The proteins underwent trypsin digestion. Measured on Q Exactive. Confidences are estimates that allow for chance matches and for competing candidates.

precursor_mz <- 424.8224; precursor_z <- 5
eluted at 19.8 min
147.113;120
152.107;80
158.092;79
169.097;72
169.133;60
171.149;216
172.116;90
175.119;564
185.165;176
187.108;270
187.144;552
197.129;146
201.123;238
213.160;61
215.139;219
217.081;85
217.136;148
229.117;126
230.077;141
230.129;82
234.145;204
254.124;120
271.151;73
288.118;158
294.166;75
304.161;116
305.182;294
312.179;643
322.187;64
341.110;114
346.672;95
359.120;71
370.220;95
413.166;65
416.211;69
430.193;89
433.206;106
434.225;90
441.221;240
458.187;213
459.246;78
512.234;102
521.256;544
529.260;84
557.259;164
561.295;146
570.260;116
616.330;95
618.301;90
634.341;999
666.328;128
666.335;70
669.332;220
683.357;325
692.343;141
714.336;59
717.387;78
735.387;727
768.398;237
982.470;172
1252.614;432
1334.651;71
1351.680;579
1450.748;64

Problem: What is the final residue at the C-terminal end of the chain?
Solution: R, arginine.

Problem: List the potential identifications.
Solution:
1) VEDNVLVVNRPSDNKEHR [secure]

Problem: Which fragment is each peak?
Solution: 158.092 (y(1)-NH3) | 175.119 (y(1)) | 201.123 (a(2)) | 229.117 (b(2)) | 294.166 (y(2)-H2O) | 312.179 (y(2)) | 341.110 (int EDN-H2O) | 359.120 (int EDN) | 370.220 (int VNR) | 430.193 (a(4)) | 441.221 (y(3)) | 458.187 (b(4)) | 529.260 (a(5)) | 557.259 (b(5)) | 561.295 (b(10)-NH3^2) | 618.301 (y(10)-NH3^2) | 666.335 (y(5)-NH3) | 683.357 (y(5)) | 982.470 (y(8)) | 1252.614 (y(10)) | 1334.651 (y(11)-NH3) | 1351.680 (y(11)) | 1450.748 (y(12))